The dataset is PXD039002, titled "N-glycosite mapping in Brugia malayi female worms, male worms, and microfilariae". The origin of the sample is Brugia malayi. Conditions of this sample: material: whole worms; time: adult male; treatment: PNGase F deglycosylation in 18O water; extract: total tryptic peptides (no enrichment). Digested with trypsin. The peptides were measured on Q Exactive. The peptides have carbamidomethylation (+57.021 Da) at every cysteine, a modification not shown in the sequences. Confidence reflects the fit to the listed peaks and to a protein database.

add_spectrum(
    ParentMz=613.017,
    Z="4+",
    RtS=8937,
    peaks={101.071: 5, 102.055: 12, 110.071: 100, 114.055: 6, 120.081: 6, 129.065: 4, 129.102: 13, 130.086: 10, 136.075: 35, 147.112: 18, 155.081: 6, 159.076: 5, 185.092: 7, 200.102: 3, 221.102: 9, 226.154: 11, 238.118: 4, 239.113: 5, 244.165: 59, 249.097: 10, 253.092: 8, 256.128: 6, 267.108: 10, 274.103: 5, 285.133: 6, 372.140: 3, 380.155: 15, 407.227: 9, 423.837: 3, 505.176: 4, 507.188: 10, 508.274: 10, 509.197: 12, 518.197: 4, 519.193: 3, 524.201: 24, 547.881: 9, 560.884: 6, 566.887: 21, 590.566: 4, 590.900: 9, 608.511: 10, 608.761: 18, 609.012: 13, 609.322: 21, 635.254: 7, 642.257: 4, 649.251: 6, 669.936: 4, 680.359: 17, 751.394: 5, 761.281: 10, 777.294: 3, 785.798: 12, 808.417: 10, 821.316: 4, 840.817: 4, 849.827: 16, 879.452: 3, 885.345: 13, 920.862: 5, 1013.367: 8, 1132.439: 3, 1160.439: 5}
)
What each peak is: 147.112 -> y1, 244.165 -> y2, 407.227 -> y3, 508.274 -> y4, 609.322 -> y5, 680.359 -> y6, 751.394 -> y7, 808.417 -> y8, 879.452 -> y9, 114.055 -> b1, 380.155 -> b3, 509.197 -> b4, 761.281 -> b6, 1013.367 -> b8, 507.188 -> b8^2, 1160.439 -> b9, 649.251 -> b10^2, 785.798 -> b13^2, 524.201 -> b13^3, 821.316 -> b14^2, 547.881 -> b14^3, 849.827 -> b15^2, 566.887 -> b15^3, 885.345 -> b16^2, 590.566 -> b16^3, 920.862 -> b17^2, 129.102 -> y1-H2O, 130.086 -> y1-NH3, 226.154 -> y2-H2O, 372.140 -> b6-H2O^2, 840.817 -> b15-H2O^2, 1132.439 -> a9, 608.511 -> prec-H2O^4, 608.761 -> prec-NH3^4, 101.071 -> int(AG-CO), 129.065 -> int(AG), 159.076 -> int(TG), 200.102 -> int(AGA), 221.102 -> int(HT-H2O), 239.113 -> int(HT), 249.097 -> int(EH-H2O), 253.092 -> int(HD), 267.108 -> int(EH), 274.103 -> int(TGD), 285.133 -> int(FH), 505.176 -> int(HDHD), 519.193 -> int(HEHD), 102.055 -> E immonium, 110.071 -> H immonium, 120.081 -> F immonium, 136.075 -> Y immonium, 609.012 -> prec-NH3^4 isotope
Proposed sequence: [+42.0106]-AEHEHDHDFHTGDAGAATTYPK (confidence 99%)
Chemical formula: C105H145N31O38 | Calculated mass: 2448.0367 Da | Explained intensity: 91% | Cleavages seen: 16 of 21 | Measured neutral mass: 2448.039 Da